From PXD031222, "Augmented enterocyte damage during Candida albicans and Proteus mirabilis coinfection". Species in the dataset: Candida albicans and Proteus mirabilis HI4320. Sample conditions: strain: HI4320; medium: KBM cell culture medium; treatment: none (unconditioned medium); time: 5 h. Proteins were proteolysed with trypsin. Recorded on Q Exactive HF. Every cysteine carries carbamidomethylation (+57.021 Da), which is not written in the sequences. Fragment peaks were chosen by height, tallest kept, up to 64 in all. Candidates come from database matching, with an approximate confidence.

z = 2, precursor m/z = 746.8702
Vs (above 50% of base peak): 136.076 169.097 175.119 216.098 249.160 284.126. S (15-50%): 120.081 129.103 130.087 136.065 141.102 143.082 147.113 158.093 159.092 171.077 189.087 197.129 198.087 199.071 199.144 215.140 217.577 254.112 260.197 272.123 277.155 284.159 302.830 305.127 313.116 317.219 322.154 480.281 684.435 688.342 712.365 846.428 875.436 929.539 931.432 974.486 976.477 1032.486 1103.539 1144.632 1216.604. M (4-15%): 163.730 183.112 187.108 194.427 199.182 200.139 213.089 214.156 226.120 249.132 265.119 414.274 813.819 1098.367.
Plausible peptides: {"STTNLTYTMYGIK": 0.99}
PTMs: none | Calculated monoisotopic mass: 1491.7279 Da | Precursor mass error: -1.4 ppm | Share of listed intensity explained: 25% | Bonds covered: 8 of 12 | Observed mass: 1491.726 Da
Assigned peaks:
129.103 y1-H2O
130.087 y1-NH3
136.076 Imm-Y
147.113 y1
171.077 b2-H2O
189.087 b2
260.197 y2
272.123 b3-H2O
317.219 y3
480.281 y4
712.365 y6
875.436 y7
976.477 y8